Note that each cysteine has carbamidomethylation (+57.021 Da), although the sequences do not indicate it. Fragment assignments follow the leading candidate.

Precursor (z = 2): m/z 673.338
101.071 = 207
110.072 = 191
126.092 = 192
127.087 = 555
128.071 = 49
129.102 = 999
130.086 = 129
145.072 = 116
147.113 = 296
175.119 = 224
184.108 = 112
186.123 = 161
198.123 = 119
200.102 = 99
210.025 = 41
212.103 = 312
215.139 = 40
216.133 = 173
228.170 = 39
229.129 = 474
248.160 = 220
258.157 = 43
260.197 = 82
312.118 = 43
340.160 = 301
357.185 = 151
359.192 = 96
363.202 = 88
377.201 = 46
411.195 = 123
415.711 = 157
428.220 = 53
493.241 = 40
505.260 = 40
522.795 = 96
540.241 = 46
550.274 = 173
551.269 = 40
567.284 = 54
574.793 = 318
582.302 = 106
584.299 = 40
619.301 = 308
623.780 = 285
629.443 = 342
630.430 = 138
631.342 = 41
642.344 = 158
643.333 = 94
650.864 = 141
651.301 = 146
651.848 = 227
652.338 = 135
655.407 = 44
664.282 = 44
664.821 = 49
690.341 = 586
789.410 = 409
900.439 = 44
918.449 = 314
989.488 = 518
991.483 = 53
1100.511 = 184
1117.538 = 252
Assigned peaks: {"y(1)": 147.113, "y(2)": 248.160, "y(3)": 377.201, "y(4)": 505.260, "y(5)": 619.301, "y(6)": 690.341, "y(7)": 789.410, "y(8)": 918.449, "y(9)": 989.488, "y(10)": 1117.538, "b(2)": 229.129, "b(3)": 357.185, "b(4)": 428.220, "y(1)-H2O": 129.102, "y(1)-NH3": 130.086, "y(3)-H2O": 359.192, "y(8)-H2O": 900.439, "y(10)-NH3": 1100.511, "y(10)-H2O(2+)": 550.274, "b(2)-NH3": 212.103, "b(3)-NH3": 340.160, "b(4)-NH3": 411.195, "b(5)-NH3": 540.241, "parent-NH3(2+)": 664.821, "int(QA)": 200.102, "Q immonium": 101.071}
Best match: (+43.01)-GKQAEVANQETK
Match confidence: 0.99
PTMs: carbamylation on the N-terminus
Elemental formula: C54H92N18O22
Protein match: Non-histone chromosomal protein HMG-14 (HMGN1, P05114)
Neutral mass: 1344.661 Da
Residues whose order the peaks leave open: G1-K2

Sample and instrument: Material from Homo sapiens was analysed. Proteins were proteolysed with trypsin. Fragmentation was carried out by HCD.